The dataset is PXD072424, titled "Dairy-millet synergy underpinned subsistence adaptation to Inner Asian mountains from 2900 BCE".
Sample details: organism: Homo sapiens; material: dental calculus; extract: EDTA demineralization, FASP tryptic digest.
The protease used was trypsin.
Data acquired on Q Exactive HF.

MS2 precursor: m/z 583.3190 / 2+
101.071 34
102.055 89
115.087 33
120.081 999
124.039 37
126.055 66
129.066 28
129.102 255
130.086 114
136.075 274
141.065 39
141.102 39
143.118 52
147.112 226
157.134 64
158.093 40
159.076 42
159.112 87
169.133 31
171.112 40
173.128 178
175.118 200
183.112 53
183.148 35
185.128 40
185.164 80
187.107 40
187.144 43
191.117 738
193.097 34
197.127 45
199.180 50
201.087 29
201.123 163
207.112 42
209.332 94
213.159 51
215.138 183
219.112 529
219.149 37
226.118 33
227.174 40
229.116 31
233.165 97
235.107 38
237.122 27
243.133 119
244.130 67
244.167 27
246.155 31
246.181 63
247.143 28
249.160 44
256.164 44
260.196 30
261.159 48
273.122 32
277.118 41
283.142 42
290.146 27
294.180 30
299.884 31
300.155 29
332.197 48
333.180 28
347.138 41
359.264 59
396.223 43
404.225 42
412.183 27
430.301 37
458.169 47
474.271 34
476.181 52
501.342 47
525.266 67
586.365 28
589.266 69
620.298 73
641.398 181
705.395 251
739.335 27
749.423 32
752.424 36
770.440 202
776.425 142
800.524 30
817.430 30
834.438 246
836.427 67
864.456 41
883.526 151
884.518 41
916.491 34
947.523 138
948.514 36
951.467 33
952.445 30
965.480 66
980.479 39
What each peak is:
102.055 immonium E
120.081 immonium F
129.102 y1-H2O
130.086 y1-NH3
147.112 y1
191.117 a2
219.112 b2
246.181 y2
256.164 internal-AAL
300.155 internal-LEG
332.197 b3
347.138 internal-GM(ox)AA
359.264 y3
430.301 y4
474.271 y9^2
501.342 y5
641.398 y7-CH4SO
705.395 y7
770.440 y8-CH4SO
834.438 y8
883.526 y9-CH4SO
947.523 y9
What it could be:
* AFLEGM(ox)AALVK - 99%
Mods: oxidation on M6; Formula: C53H88N12O15S; Calculated mass: 1164.6213 Da; Precursor mass error: +1.9 ppm; Explained intensity: 51%; Bonds covered: 8 of 10